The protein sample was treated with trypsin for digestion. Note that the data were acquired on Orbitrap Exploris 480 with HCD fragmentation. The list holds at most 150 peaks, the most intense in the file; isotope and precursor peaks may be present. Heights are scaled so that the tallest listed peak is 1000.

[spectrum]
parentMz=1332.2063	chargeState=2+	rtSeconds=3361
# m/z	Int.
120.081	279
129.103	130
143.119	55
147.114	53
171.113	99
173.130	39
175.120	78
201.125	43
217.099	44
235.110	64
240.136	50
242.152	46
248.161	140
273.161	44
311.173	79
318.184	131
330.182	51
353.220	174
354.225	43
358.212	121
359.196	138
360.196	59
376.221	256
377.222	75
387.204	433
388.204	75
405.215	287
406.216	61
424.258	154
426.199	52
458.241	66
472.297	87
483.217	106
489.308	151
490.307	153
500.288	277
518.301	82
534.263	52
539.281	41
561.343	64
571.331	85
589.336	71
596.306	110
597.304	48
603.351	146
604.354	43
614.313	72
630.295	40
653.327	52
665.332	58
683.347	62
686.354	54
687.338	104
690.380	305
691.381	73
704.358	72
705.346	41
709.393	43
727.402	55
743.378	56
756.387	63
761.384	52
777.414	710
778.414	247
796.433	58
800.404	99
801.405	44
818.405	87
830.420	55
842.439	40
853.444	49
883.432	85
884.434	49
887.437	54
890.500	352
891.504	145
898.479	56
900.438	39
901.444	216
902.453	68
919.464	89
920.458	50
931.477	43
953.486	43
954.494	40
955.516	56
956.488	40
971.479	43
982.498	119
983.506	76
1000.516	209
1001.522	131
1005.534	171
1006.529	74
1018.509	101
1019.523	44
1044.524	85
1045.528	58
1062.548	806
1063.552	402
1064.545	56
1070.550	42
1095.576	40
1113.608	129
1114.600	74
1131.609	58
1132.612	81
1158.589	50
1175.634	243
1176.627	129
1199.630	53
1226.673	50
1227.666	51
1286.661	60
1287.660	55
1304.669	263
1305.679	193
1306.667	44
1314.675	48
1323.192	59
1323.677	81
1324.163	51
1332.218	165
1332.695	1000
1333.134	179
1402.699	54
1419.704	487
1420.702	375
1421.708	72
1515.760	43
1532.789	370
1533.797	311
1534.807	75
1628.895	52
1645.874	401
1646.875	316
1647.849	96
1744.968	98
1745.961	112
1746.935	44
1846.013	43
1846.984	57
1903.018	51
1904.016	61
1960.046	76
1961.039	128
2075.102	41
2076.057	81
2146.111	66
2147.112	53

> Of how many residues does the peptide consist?
Length: 26 residues.

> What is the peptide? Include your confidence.
GLFSIADGGTVLLDEIGDISSNIQTK
How sure: 99%
Also possible: none

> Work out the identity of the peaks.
{"120.08": "immonium F", "129.10": "y1-18", "143.12": "a2", "147.11": "y1", "171.11": "b2", "173.13": "internal SI-28", "201.13": "internal SI", "217.10": "internal FS-18", "235.11": "internal FS", "242.15": "internal IQ", "248.16": "y2", "318.18": "b3", "358.21": "y3-18", "359.20": "y3-17", "360.20": "y3-17 isotope", "376.22": "y3", "377.22": "a4", "387.20": "b4-18", "388.20": "b4-18 isotope", "405.22": "b4", "406.22": "b4 isotope", "489.31": "y4", "490.31": "a5", "500.29": "b5-18", "518.30": "b5", "561.34": "a6", "571.33": "b6-18", "589.34": "b6", "603.35": "y5", "604.35": "y5 isotope", "686.35": "b7-18", "690.38": "y6", "691.38": "y6 isotope", "704.36": "b7", "743.38": "b8-18", "761.38": "b8", "777.41": "y7", "778.41": "y7 isotope", "800.40": "b9-18", "801.41": "b9-18 isotope", "818.41": "b9", "890.50": "y8", "891.50": "y8 isotope", "901.44": "b10-18", "902.45": "b10-18 isotope", "919.46": "b10", "1000.52": "b11-18", "1001.52": "b11-18 isotope", "1005.53": "y9", "1006.53": "y9 isotope", "1018.51": "b11", "1044.52": "y10-18", "1045.53": "y10-18 isotope", "1062.55": "y10", "1063.55": "y10 isotope", "1113.61": "b12-18", "1131.61": "b12", "1132.61": "b12 isotope", "1158.59": "y11-17", "1175.63": "y11", "1176.63": "y11 isotope", "1226.67": "b13-18", "1227.67": "b13-18 isotope", "1286.66": "y12-18", "1287.66": "y12-18 isotope", "1304.67": "y12", "1305.68": "y12 isotope", "1323.19": "precursor-18^2", "1323.68": "precursor-17^2", "1402.70": "y13-17", "1419.70": "y13", "1420.70": "y13 isotope", "1421.71": "y13 2nd isotope", "1515.76": "y14-17", "1532.79": "y14", "1533.80": "y14 isotope", "1534.81": "y14 2nd isotope", "1645.87": "y15", "1646.88": "y15 isotope", "1744.97": "y16", "1745.96": "y16 isotope", "1846.01": "y17", "1903.02": "y18", "1904.02": "y18 isotope", "1960.05": "y19", "1961.04": "y19 isotope", "2146.11": "y21", "2147.11": "y21 isotope"}

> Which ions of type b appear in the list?
b2, b3, b4, b5, b6, b7, b8, b9, b10, b11 and b12.

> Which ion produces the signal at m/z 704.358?
Peak m/z 704.358 -> b7: the first 7 residues (GLFSIAD), charge 1+.